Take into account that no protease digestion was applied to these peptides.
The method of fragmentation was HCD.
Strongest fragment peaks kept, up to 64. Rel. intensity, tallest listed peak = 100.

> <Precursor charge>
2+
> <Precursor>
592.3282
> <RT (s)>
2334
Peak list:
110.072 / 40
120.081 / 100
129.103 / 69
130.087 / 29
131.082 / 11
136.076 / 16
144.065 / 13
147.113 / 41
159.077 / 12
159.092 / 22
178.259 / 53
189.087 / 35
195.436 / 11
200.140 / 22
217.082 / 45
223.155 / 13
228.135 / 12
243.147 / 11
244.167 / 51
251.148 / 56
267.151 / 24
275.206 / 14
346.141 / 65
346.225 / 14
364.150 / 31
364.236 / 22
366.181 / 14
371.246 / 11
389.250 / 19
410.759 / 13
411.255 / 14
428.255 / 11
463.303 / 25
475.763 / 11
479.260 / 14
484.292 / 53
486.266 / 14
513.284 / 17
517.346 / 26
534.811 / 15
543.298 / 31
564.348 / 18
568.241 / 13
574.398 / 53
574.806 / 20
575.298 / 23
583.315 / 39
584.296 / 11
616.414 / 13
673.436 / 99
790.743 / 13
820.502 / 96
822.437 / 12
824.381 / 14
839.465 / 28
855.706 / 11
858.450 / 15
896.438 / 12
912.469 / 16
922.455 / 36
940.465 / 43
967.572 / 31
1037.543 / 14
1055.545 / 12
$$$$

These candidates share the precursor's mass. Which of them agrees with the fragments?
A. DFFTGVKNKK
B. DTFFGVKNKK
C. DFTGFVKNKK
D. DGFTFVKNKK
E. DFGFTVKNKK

The answer is B, DTFFGVKNKK. Matched b and y ions: 9 for A, 15 for B, 11 for C, 8 for D and 8 for E.

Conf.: very strong, 99%
Matched peaks: 147.113 (y(1) +K) | 275.206 (y(2) +K) | 389.250 (y(3) +N) | 517.346 (y(4) +K) | 616.414 (y(5) +V) | 673.436 (y(6) +G) | 820.502 (y(7) +F) | 410.759 (y(7)^2+) | 967.572 (y(8) +F) | 484.292 (y(8)^2+) | 534.811 (y(9)^2+ +T) | 217.082 (b(2) +DT) | 364.150 (b(3) +F) | 568.241 (b(5) +FG) | 1037.543 (b(9)) | 129.103 (y(1)-18) | 130.087 (y(1)-17) | 346.141 (b(3)-18) | 189.087 (a(2)) | 243.147 (KN internal) | 120.081 (imm(F))